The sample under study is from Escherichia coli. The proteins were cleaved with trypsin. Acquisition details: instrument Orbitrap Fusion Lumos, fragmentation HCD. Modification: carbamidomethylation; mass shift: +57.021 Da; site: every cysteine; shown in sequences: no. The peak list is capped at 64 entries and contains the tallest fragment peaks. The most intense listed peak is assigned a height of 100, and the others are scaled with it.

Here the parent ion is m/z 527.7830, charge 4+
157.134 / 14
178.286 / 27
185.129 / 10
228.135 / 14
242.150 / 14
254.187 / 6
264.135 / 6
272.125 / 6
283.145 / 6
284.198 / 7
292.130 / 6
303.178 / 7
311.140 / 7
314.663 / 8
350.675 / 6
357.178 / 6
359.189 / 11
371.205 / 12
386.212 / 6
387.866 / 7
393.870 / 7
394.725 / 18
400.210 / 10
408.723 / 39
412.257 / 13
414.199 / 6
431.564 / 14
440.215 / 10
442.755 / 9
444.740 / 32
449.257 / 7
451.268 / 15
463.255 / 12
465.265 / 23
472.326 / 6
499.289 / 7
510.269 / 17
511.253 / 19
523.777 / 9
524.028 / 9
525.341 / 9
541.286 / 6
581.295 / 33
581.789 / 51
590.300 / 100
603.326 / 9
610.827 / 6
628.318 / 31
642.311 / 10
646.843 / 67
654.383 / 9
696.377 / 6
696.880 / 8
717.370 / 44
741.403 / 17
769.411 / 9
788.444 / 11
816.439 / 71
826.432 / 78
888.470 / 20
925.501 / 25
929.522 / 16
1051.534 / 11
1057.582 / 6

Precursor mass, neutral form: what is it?
Applying (m/z − 1.00728) × 4 yields 2107.103 Da.

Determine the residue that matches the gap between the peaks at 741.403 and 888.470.
Measured gap 147.067 versus residue mass 147.068: a match to phenylalanine (F).

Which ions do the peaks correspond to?
y(3) (303.178), y(5) (541.286), y(6) (628.318), y(6)^2 (314.663), y(7) (741.403), y(7)^2 (371.205), y(8) (888.470), y(8)^2 (444.740), y(9) (1051.534), y(10)^2 (590.300), y(10)^3 (393.870), y(11)^2 (646.843), y(11)^3 (431.564), y(12)^2 (696.377), b(5) (603.326), b(6) (717.370), b(6)^2 (359.189), b(7) (816.439), b(7)^2 (408.723), b(8) (929.522), b(8)^2 (465.265), b(9) (1057.582), b(10)^2 (610.827), y(10)-H2O^2 (581.295), y(10)-NH3^2 (581.789), b(6)-NH3^2 (350.675), b(7)-NH3^2 (400.210), b(14)-NH3^2 (826.432), a(7) (788.444), int LN (228.135), int LQ (242.150), int QY-CO (264.135), int YF-CO (283.145), int QY (292.130), int YF (311.140), int EGLN (414.199), int YFIS (511.253), y(12)^2 M+1 (696.880)

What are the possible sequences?
FREGLNVLQYFISTHGAR
Assignment confidence: near certain
Competing matches: none found

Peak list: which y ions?
y3, y5, y6, y7, y8, y9, y10, y11 and y12.

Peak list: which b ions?
b5, b6, b7, b8, b9 and b10.

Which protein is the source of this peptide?
DNA-directed RNA polymerase subunit beta' (rpoC, P0A8T8), residues 763 to 780.

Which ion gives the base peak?
The signal at m/z 590.300 corresponds to y(10)^2, namely the last 10 residues (QYFISTHGAR), charge 2+.